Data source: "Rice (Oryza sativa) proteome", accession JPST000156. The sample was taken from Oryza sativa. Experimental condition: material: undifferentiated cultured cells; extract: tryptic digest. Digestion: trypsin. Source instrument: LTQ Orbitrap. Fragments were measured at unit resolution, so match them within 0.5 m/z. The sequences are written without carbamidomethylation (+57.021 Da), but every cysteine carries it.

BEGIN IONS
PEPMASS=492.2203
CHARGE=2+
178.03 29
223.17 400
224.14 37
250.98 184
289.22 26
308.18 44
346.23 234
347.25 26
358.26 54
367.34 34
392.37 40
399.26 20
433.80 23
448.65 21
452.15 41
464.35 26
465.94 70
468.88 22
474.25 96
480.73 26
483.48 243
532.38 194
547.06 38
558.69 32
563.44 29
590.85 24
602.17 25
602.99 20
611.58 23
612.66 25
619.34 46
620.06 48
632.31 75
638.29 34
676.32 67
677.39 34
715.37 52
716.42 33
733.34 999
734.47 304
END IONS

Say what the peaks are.
a2 (223.17); b2 (250.98); y3 (289.22); b3 (308.18); y4 (346.23); b5 (452.15); parent-18^2 (483.48); y5 (532.38); y6 (619.34); b6 (638.29); y7 (676.32); y8-18 (715.37); y8 (733.34); y8 13C (734.47)

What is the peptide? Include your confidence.
SYGGSWGGGR
ID confidence: 99%

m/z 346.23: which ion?
The peak at m/z 346.23 is y4: the last 4 residues (GGGR), charge 1+.